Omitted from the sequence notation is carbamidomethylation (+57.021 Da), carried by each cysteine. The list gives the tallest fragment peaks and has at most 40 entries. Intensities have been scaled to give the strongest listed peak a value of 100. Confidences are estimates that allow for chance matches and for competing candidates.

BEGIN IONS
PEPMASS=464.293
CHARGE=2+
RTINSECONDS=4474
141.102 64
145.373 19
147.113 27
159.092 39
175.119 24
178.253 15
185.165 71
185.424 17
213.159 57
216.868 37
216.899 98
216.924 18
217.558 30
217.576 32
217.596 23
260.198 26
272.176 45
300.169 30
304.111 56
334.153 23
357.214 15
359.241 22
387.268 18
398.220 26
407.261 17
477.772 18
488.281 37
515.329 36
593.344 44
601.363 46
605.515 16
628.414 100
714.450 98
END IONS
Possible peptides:
- LWLQVLR (95%)
Mods: none | Elemental formula: C45H74N12O9 | Monoisotopic mass: 926.5702 Da | Bond coverage: 4 of 6 | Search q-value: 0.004 | Protein match: BAI1 associated protein 3 (BAIAP3, A0AAA9TLY5) | Residues: 667-673 | Protein's organism: Bos taurus | Precursor neutral mass: 926.571 Da | Residues whose order the peaks leave open: L1-W2, V5-L6
Peaks accounted for: imm W 159.092, y1 175.119, a2 272.176, b2 300.169, y3 387.268, y4 515.329, y5 628.414

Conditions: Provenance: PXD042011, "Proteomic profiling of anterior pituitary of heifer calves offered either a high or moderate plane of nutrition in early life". Sample species: Bos taurus. Sample conditions: material: anterior pituitary; treatment: high plane of nutrition; time: 21 weeks of age. Digestion: trypsin. These are HCD spectra acquired on Q Exactive HF.